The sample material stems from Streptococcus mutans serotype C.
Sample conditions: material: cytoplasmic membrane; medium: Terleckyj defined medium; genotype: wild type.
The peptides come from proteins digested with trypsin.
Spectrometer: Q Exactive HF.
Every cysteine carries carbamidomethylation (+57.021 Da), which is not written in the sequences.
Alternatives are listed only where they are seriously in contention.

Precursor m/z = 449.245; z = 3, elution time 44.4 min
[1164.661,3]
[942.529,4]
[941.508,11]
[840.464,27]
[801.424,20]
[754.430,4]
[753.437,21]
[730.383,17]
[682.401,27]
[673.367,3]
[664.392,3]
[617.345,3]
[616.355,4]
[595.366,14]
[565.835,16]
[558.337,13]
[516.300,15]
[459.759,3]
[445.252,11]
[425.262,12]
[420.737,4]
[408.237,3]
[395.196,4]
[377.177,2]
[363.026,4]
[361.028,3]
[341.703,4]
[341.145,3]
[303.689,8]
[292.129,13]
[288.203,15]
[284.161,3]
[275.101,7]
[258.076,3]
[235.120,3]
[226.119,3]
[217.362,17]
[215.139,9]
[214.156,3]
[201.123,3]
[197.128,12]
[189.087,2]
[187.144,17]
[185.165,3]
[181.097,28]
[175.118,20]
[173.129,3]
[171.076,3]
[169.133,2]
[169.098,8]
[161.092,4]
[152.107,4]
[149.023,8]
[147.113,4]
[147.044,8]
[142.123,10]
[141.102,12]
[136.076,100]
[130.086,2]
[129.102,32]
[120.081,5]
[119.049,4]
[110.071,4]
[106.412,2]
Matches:
* YQLTSASGIHLR 0.99
Elemental formula: C59H96N18O18 | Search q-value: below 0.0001 | Species: Streptococcus mutans | Measured neutral mass: 1344.713 Da
Explained peaks:
110.071 → immonium H
136.076 → immonium Y
161.092 → internal TS-CO
171.076 → internal TS-H2O
175.118 → y(1)
187.144 → internal LT-CO
189.087 → internal TS
197.128 → internal LT-H2O
215.139 → internal LT
275.101 → b(2)-NH3
288.203 → y(2)
292.129 → b(2)
341.703 → y(6)^2
408.237 → y(3)-NH3
420.737 → y(8)^2
425.262 → y(3)
595.366 → y(5)
664.392 → y(6)-H2O
673.367 → precursor^2
682.401 → y(6)
753.437 → y(7)
840.464 → y(8)
941.508 → y(9)